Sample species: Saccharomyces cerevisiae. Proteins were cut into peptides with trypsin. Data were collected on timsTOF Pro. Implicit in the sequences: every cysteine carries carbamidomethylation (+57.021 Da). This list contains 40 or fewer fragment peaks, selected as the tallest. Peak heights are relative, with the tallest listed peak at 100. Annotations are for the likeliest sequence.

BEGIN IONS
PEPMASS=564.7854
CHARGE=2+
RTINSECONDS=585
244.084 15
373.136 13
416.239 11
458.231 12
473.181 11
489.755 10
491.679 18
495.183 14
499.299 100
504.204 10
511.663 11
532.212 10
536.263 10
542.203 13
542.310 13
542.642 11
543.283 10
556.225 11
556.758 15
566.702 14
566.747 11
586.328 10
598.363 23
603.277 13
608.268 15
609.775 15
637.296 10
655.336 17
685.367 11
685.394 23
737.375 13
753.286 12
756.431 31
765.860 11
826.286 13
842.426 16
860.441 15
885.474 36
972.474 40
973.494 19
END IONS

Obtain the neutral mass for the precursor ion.
Applying (m/z − 1.00728) × 2 yields 1127.556 Da.

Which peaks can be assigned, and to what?
ion	m/z
y4	499.299
y8	885.474
y7	756.431
y6	685.394
y5	598.363
b3	373.136

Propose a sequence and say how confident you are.
NEEASVPINR
Confidence in the match: very strong, 99%

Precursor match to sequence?
Computed m/z 564.7858, giving -0.8 ppm error.

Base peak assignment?
m/z 499.299 is labelled y4, which refers to the last 4 residues (PINR), charge 1+.